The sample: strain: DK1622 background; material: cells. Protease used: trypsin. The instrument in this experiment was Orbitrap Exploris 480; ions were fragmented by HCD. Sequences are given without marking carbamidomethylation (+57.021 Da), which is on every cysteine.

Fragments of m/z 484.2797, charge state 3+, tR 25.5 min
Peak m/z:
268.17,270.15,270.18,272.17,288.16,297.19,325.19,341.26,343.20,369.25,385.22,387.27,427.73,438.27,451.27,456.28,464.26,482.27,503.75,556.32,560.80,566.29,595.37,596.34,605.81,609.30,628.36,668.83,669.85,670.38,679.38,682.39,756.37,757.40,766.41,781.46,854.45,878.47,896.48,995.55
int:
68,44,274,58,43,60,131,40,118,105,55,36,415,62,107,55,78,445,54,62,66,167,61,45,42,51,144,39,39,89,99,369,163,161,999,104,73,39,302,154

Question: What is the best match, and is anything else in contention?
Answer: LGATLVDVSLPHTK
Estimated probability: 99%

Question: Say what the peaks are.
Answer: 325.19 b4-H2O+; 343.20 b4+; 385.22 y3+; 438.27 b5-H2O+; 456.28 b5+; 464.26 y4-H2O+; 482.27 y4+; 596.34 y11-H2O++; 670.38 b7+; 682.39 y6+; 781.46 y7+; 878.47 y8-H2O+; 896.48 y8+; 995.55 y9+
Another precursor seems to contribute: SISLDLYR, 2+, precursor 483.77. Ions: 288.16 b3+; 451.27 y3+; 566.29 y4+; 679.38 y5+; 766.41 y6+